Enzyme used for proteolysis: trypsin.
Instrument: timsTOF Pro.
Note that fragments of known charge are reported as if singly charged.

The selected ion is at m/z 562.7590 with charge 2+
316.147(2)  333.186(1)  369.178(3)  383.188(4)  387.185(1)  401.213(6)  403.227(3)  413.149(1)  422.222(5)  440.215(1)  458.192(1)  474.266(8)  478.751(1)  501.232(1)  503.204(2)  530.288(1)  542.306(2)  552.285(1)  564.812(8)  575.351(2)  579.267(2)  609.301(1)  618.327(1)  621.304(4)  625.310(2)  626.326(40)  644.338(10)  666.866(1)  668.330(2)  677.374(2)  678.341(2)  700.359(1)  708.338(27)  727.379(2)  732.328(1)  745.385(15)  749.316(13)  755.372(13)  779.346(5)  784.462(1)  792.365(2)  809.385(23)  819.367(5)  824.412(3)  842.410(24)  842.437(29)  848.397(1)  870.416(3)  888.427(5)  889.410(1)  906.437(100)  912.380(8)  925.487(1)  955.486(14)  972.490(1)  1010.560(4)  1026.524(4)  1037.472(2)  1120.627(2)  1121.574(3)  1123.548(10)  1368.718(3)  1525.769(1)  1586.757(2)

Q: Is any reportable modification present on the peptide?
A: Yes. To be listed: oxidation on M6.

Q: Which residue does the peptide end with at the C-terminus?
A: R, that is, arginine.

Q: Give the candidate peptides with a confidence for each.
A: SMPTSM[+15.9949]ALDR (confidence 99%)

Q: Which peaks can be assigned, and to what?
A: 403.227 y3; 474.266 y4; 621.304 y5; 644.338 y6-CH4SO; 708.338 y6; 745.385 y7-CH4SO; 792.365 y7-NH3; 809.385 y7; 842.437 y8-CH4SO; 888.427 y8-H2O; 889.410 y8-NH3; 906.437 y8; 1037.472 y9

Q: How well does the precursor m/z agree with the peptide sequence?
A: Calculation gives m/z 562.7574, hence an error of +2.9 ppm.

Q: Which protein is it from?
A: Phosphoglucomutase-like protein 5 (PGM5, Q15124), residues 339 to 348.

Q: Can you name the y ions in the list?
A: y3, y4, y5, y6, y7, y8 and y9.

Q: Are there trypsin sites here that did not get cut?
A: Zero missed sites.